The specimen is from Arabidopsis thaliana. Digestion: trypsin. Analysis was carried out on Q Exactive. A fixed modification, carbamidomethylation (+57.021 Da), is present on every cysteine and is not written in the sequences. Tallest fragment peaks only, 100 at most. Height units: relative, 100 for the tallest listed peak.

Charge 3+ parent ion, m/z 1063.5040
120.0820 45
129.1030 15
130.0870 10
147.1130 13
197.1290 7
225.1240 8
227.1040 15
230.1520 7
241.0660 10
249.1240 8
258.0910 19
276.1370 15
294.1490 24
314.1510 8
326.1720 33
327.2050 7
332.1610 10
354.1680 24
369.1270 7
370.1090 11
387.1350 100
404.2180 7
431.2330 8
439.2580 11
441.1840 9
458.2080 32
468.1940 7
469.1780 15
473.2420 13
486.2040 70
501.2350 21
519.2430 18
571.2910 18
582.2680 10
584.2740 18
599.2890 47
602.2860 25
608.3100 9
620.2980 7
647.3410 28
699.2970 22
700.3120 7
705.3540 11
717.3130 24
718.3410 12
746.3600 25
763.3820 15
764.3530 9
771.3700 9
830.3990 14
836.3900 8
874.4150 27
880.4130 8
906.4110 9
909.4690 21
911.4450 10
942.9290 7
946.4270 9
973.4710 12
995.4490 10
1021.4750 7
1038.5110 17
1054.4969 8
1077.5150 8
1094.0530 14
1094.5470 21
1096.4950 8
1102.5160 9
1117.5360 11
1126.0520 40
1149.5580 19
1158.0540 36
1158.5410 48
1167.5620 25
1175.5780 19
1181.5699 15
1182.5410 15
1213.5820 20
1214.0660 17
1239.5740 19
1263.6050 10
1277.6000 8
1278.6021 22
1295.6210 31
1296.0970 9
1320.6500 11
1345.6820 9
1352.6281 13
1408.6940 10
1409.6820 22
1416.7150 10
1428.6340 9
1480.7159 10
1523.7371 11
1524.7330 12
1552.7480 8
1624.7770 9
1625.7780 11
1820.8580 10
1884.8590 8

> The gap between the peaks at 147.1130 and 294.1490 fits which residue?
The separation is 147.0360, consistent with methionine (M) with oxidation at residue mass 147.0354.

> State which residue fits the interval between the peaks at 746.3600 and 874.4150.
The difference is 128.0550, which corresponds to glutamine (Q), residue mass 128.0586.

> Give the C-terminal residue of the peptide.
Lysine, written K.

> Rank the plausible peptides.
CPEVLFQPSFVGM(+15.99)EAAGIHETTYNSIM(+15.99)K, probability 99%

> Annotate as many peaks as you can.
120.0820 [imm F] | 129.1030 [y1-H2O] | 130.0870 [y1-NH3] | 147.1130 [y1] | 230.1520 [y2-CH4SO] | 258.0910 [b2] | 276.1370 [y2-H2O] | 294.1490 [y2] | 314.1510 [internal PSF-H2O] | 326.1720 [internal PEV] | 332.1610 [internal PSF] | 369.1270 [b3-H2O] | 387.1350 [b3] | 431.2330 [internal PSFV] | 439.2580 [internal PEVL] | 458.2080 [a4] | 468.1940 [b4-H2O] | 486.2040 [b4] | 571.2910 [a5] | 599.2890 [b5] | 608.3100 [y5] | 620.2980 [y10(2+)] | 705.3540 [y12(2+)] | 746.3600 [b6] | 771.3700 [y6] | 874.4150 [b7] | 909.4690 [y8-CH4SO] | 942.9290 [y17(2+)] | 973.4710 [y8] | 1038.5110 [y9-CH4SO] | 1102.5160 [y9] | 1126.0520 [y21-CH4SO(2+)] | 1158.0540 [y21(2+)] | 1175.5780 [y10-CH4SO] | 1239.5740 [y10] | 1263.6050 [y23-CH4SO(2+)] | 1295.6210 [y23(2+)] | 1345.6820 [y12-CH4SO] | 1409.6820 [y12] | 1416.7150 [y13-CH4SO] | 1480.7159 [y13] | 1820.8580 [y17-CH4SO] | 1884.8590 [y17]

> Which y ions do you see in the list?
y1, y2, y5, y6, y8, y9, y10, y12, y13, y17, y21 and y23.